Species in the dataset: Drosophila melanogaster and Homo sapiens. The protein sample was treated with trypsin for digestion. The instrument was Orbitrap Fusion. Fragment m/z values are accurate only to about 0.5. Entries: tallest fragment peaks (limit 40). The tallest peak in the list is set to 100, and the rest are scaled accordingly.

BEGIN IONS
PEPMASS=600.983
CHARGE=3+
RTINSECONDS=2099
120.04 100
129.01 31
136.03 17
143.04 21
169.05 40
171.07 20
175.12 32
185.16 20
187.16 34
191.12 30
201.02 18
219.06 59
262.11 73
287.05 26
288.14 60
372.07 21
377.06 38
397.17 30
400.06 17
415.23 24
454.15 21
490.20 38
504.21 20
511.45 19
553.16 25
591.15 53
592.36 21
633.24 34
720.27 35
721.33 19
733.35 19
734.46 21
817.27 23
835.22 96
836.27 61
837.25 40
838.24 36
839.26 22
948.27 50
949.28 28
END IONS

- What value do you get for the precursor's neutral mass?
  The m/z less the proton mass (1.00728), all multiplied by 3, is 1799.927 Da.

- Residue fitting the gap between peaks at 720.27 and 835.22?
  The residue mass of aspartate (D) is 115.03, which matches the gap of 114.95.

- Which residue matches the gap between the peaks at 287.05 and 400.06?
  A residue mass of 113.08, that of leucine or isoleucine (L/I), matches the observed gap of 113.01.

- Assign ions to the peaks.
  175.12 -> y1 +R, 262.11 -> y2 +S, 377.06 -> y3 +D, 490.20 -> y4 +I, 591.15 -> y5 +T, 720.27 -> y6 +E, 835.22 -> y7 +D, 948.27 -> y8 +I, 287.05 -> b3 +GDN, 400.06 -> b4 +I, 817.27 -> y7-H2O, 454.15 -> b5-NH3, 553.16 -> b6-NH3, 372.07 -> a4, 721.33 -> y6 M+1, 836.27 -> y7 M+1, 949.28 -> y8 M+1

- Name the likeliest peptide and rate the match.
  - GDNIAVIGLIDETIDSR (99%)

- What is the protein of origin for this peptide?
  U6 snRNA-associated Sm-like protein LSm8 (l(3)neo7, Q9W087, Drosophila melanogaster), residues 63 to 79.

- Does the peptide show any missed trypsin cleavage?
  There are none.

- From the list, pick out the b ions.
  b3 and b4.

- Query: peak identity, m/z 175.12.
  Identity of m/z 175.12: y1 - the last residue (R), charge 1+.